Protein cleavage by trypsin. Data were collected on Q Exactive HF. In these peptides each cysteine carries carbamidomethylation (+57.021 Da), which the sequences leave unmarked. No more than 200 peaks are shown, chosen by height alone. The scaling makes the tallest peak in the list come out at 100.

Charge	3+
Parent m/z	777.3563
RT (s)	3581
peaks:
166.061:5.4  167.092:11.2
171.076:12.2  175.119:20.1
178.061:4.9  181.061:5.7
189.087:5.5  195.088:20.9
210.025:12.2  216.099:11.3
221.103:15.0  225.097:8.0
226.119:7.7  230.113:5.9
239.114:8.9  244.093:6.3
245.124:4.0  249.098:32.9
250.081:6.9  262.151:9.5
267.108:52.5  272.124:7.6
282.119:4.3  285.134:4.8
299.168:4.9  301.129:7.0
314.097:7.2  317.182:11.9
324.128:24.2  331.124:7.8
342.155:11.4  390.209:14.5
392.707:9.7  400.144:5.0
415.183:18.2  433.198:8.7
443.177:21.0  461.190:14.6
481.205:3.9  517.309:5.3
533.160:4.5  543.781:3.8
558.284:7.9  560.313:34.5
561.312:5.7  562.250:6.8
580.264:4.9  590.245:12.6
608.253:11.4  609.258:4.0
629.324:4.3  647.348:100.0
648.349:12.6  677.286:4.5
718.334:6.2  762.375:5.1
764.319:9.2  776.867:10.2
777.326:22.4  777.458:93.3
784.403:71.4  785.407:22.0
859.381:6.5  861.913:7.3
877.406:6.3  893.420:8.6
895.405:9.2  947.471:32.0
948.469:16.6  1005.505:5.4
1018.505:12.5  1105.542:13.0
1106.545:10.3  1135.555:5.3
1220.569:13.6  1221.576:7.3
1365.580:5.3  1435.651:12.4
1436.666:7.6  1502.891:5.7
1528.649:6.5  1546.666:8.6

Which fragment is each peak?
175.12 → y1
262.15 → y2
390.21 → y3
560.31 → y5
647.35 → y6
784.40 → y7
392.71 → y7(2+)
947.47 → y8
1018.51 → y9
1105.54 → y10
1220.57 → y11
1435.65 → y13
718.33 → y13(2+)
861.91 → y16(2+)
267.11 → b2
324.13 → b3
461.19 → b4
608.25 → b5
895.41 → b8
1546.67 → b14
245.12 → y2-17
249.10 → b2-18
443.18 → b4-18
590.25 → b5-18
677.29 → b6-18
764.32 → b7-18
877.41 → b8-18
1365.58 → b13-18
1528.65 → b14-18
239.11 → a2
580.26 → a5
167.09 → internal HG-28
195.09 → internal HG
216.10 → internal SQ
225.10 → internal HS
244.09 → internal QD
282.12 → internal HSG
285.13 → internal HF
301.13 → internal YH
331.12 → internal SQD
342.16 → internal GHF
561.31 → y5+i
609.26 → b5+i
648.35 → y6+i
785.41 → y7+i
948.47 → y8+i
1106.55 → y10+i
1221.58 → y11+i
1436.67 → y13+i

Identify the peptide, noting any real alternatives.
EHGHFSSLSQDSAYHSGIQSR
Assignment confidence: 99%
Competing matches: nothing close